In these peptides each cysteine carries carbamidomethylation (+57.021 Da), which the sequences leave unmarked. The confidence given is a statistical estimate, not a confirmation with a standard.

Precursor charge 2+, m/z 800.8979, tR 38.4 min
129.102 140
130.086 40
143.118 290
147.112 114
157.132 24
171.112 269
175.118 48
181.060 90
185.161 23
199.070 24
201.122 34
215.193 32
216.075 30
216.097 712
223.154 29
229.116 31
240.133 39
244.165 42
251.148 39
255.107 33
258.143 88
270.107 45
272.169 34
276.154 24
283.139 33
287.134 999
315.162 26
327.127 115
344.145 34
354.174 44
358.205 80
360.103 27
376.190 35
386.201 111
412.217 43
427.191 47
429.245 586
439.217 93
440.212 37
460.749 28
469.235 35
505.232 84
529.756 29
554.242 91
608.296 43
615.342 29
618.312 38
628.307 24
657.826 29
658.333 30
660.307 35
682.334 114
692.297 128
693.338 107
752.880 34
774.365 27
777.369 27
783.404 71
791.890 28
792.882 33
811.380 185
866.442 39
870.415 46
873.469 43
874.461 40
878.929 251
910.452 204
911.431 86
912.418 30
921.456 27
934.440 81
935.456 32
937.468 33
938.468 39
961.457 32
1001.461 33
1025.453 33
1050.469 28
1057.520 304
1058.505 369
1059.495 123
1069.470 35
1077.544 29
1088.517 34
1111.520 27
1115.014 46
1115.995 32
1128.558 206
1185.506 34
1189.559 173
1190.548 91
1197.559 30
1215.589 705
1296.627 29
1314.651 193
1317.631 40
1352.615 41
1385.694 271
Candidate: SQAVSAFVEKDYEK (confidence 0.99)
Modified residues: none
Molecular formula: C71H109N17O25
Bond coverage: 12 of 13
Protein match: STI1 domain-containing protein (100680118, A0A7M7HAW2)
Location: 128-141
Protein's organism: Nasonia vitripennis
Precursor neutral mass: 1599.781 Da
Order not fixed by the main ion series: S1-Q2
Ions assigned:
129.102 → y1-H2O
130.086 → y1-NH3
143.118 → internal AV-CO
147.112 → y1
171.112 → internal AV
199.070 → b2-NH3
201.122 → internal VE-CO
216.097 → b2
229.116 → internal VE
258.143 → y2-H2O
270.107 → b3-NH3
276.154 → y2
287.134 → b3
358.205 → a4
386.201 → b4
439.217 → y3
554.242 → y4
608.296 → y10(2+)
657.826 → y11(2+)
658.333 → y11(2+)+i
682.334 → y5
693.338 → y12(2+)
791.890 → p-H2O(2+)
811.380 → y6
910.452 → y7
1057.520 → y8
1111.520 → y9-NH3
1128.558 → y9
1197.559 → y10-H2O
1215.589 → y10
1296.627 → y11-H2O
1314.651 → y11
1385.694 → y12

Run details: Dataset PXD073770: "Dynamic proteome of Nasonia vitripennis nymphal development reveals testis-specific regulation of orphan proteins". Species sampled: Nasonia vitripennis. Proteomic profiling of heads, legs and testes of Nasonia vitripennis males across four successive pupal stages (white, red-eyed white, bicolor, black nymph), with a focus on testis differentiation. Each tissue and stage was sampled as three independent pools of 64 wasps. Proteolysis: trypsin. Note that the instrument was Q Exactive HF.